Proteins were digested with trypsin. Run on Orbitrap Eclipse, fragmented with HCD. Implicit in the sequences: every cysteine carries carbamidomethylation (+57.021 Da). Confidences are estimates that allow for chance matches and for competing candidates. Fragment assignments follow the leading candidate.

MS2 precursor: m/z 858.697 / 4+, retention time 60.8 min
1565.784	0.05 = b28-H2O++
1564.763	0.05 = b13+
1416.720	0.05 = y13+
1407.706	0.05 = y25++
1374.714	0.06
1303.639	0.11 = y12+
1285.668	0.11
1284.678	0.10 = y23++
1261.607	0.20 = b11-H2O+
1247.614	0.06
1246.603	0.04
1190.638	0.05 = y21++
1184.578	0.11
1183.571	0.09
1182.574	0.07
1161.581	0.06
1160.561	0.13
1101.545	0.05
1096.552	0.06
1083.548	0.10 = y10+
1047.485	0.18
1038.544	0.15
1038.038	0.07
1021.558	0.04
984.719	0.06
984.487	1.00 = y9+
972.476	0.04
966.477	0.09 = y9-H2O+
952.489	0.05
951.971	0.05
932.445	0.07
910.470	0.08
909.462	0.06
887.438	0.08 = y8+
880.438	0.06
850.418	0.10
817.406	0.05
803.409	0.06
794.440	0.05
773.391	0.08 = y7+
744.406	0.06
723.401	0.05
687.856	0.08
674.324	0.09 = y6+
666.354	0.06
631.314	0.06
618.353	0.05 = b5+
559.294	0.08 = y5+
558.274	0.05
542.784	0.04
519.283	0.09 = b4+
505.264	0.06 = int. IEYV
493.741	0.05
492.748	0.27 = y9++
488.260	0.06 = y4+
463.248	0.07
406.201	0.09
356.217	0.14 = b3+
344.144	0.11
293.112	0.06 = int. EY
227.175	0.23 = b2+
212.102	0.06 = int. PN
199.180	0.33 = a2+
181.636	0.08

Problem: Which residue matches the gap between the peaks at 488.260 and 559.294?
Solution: Taking the difference yields 71.034, in agreement with alanine (A), residue mass 71.037.

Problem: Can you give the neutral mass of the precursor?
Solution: The expression (m/z − 1.00728) × 4 evaluates to 3430.759 Da.

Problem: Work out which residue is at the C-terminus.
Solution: K (lysine).

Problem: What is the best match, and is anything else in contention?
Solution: IIEYVDMSTLNERPQLILGYVPNVDAFGHK, probability 0.99